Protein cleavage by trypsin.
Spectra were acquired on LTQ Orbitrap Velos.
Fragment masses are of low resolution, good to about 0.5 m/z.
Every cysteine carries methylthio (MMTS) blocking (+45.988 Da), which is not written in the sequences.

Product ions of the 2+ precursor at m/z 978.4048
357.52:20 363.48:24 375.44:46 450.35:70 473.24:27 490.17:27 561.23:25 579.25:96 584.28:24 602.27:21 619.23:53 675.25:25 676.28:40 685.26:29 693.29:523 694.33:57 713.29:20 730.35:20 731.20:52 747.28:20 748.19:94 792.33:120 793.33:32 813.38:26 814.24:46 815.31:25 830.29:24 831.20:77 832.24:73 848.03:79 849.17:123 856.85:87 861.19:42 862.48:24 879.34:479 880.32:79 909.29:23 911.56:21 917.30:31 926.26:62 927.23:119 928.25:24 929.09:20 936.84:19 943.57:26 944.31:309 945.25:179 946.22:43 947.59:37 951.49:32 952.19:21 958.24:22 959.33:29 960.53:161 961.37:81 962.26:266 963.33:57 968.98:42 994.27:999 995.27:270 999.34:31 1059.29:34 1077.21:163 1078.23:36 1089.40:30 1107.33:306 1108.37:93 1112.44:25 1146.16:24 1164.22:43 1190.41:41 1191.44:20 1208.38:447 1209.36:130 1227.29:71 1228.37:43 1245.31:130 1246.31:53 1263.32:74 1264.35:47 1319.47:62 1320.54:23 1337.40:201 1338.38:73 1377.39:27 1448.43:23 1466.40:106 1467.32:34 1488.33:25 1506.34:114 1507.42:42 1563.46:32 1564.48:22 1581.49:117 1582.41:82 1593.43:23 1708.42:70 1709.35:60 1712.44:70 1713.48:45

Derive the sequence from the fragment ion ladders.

Precursor neutral mass is 1954.795 Da (m/z 978.4048, charge state 2+).

y series, C-terminal end first, starting from the mass of water plus a proton (19.018):
y(n) 579.25: +560.23 = a stretch of undetermined residues
y(n) 693.29: +114.04 = N
y(n) 792.33: +99.04 = V
y(n) 879.34: +87.01 = S
y(n) 994.27: +114.93 = D
y(n) 1107.33: +113.06 = L/I
y(n) 1208.38: +101.05 = T
y(n) 1337.40: +129.02 = E
y(n) 1466.40: +129.00 = E
y(n) 1581.49: +115.09 = D
y(n) 1712.44: +130.95 = M
MH+ exceeds the last y ion by 243.36, corresponding to a gap that fits D + K/Q, or E + N, or G + W, or R + S (order open)

Reading from the N-terminal end, the b series starts at a proton (1.007):
b(n) 490.17: +489.16 = a stretch of undetermined residues
b(n) 619.23: +129.06 = E
b(n) 748.19: +128.96 = E
b(n) 849.17: +100.98 = T
b(n) 962.26: +113.09 = L/I
b(n) 1077.21: +114.95 = D
b(n) 1164.22: +87.01 = S
b(n) 1263.32: +99.10 = V
b(n) 1377.39: +114.07 = N
b(n) 1506.34: +128.95 = E
b(n) 1593.43: +87.09 = S
b(n) 1708.42: +114.99 = D
Delta (MH+ - H2O - last b): 229.37 = a gap that fits D + N, or K/Q + T (order open)

Putting the steps together: [gap 243.36]MDEETLDSVNESD[gap 229.37]. This is not a full sequence. Each L may be isoleucine.

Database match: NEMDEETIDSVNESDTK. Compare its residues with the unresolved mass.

243.36 = NE (calculated 243.086)
229.37 = TK (calculated 229.143)
Peptide mass: 1954.795 Da (calculated).

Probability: 0.99
Marked peaks:
  994.27 y9
  693.29 y6
  879.34 y8
  1208.38 y11
  944.31 b8-H2O
  1107.33 y10
  995.27 y9+i
  962.26 b8
  1337.40 y12
  1077.21 b9
  1245.31 b11-H2O
  1209.36 y11+i
  849.17 b7
  792.33 y7
  1581.49 y14
  1506.34 b13
  1466.40 y13
  579.25 y5
  748.19 b6
  1108.37 y10+i
  856.85 y15(2+)
  1582.41 y14+i
  880.32 y8+i
  831.20 b7-H2O
  1263.32 b11
  1338.38 y12+i
  1712.44 y15
  1708.42 b15
  1319.47 y12-H2O
  1709.35 b15+i
  694.33 y6+i
  963.33 b8+i
  619.23 b5
  731.20 b6-NH3
  1264.35 b11+i
  1713.48 y15+i
  1164.22 b10
  861.19 y8-H2O
  1507.42 b13+i
  1190.41 y11-H2O
  1078.23 b9+i
  1059.29 b9-H2O
  1467.32 y13+i
  1563.46 y14-H2O
  793.33 y7+i
  1089.40 y10-H2O
  490.17 b4
  1377.39 b12
  1488.33 b13-H2O
  1146.16 b10-H2O
  1593.43 b14
  1448.43 y13-H2O